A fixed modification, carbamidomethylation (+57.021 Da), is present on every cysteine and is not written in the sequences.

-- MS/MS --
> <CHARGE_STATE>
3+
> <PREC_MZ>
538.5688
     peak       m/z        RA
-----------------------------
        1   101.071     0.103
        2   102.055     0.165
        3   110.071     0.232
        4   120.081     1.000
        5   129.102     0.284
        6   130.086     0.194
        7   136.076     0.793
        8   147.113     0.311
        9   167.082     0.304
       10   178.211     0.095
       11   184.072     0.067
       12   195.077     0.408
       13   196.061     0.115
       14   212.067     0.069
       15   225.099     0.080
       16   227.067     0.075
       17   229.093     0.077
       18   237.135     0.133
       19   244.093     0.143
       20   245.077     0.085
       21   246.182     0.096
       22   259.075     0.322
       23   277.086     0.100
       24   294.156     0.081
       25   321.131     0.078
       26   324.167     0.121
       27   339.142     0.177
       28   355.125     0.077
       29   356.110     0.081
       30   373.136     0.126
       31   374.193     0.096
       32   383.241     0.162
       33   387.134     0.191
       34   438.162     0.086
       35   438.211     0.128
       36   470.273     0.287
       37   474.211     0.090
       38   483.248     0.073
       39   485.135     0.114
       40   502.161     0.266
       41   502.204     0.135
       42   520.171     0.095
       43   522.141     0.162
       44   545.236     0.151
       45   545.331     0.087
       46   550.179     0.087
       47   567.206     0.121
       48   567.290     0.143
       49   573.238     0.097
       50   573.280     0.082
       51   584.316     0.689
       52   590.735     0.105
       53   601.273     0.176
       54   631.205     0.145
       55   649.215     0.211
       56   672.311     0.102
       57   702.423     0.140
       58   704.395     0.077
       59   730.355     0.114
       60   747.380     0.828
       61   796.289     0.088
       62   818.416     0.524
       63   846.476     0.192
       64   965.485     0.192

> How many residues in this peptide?
It contains 13 residues.

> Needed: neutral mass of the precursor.
The value is 1612.685 Da, the product of (m/z − 1.00728) and 3.

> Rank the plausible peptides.
EM(+15.99)QDEFAYNSHVK
Confidence: confident

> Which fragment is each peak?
[(147.11, "y1 +K"), (246.18, "y2 +V"), (383.24, "y3 +H"), (470.27, "y4 +S"), (584.32, "y5 +N"), (747.38, "y6 +Y"), (374.19, "y6(2+)"), (818.42, "y7 +A"), (965.49, "y8 +F"), (483.25, "y8(2+)"), (277.09, "b2 +EM(+15.99)"), (520.17, "b4 +QD"), (649.22, "b5 +E"), (796.29, "b6 +F"), (129.10, "y1-H2O"), (130.09, "y1-NH3"), (567.29, "y5-NH3"), (730.36, "y6-NH3"), (259.08, "b2-H2O"), (387.13, "b3-H2O"), (502.16, "b4-H2O"), (631.21, "b5-H2O"), (102.06, "a1"), (225.10, "internal SH"), (227.07, "internal DE-H2O"), (237.14, "internal HV"), (244.09, "internal QD"), (245.08, "internal DE"), (321.13, "internal NSH-H2O"), (324.17, "internal SHV"), (339.14, "internal NSH"), (355.13, "internal QDE-H2O"), (373.14, "internal QDE"), (438.21, "internal NSHV"), (502.20, "internal YNSH"), (101.07, "imm(Q)"), (110.07, "imm(H)"), (120.08, "imm(F)"), (136.08, "imm(Y)")]